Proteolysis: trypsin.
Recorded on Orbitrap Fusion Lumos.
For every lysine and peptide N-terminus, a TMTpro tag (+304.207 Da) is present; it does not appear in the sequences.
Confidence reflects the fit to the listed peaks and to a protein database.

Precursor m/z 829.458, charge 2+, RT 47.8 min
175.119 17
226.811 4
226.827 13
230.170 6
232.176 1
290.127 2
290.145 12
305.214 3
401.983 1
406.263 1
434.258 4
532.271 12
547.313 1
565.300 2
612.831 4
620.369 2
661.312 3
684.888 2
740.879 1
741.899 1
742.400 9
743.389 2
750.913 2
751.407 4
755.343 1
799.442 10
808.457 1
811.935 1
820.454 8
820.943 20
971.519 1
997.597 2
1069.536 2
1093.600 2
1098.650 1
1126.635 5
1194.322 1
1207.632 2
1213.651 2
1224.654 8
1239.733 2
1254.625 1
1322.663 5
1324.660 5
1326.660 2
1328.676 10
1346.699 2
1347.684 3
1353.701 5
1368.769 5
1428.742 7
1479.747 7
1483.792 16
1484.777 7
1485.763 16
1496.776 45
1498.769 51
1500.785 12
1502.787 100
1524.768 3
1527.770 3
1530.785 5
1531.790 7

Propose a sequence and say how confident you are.
EMKELEDR
Posterior probability: 99%

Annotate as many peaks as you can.
175.119,y1
290.145,y2
305.214,intact tag
406.263,a1
434.258,b1
532.271,y4
547.313,y6^2
565.300,b2
612.831,y7^2
620.369,b5^2
661.312,y5
684.888,b6^2
742.400,b7^2
820.454,parent-H2O^2
820.943,parent-NH3^2
997.597,b3
1098.650,a4
1126.635,b4
1207.632,y7-NH3
1224.654,y7
1239.733,b5
1368.769,b6
1483.792,b7

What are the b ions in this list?
b1, b2, b3, b4, b5, b6 and b7.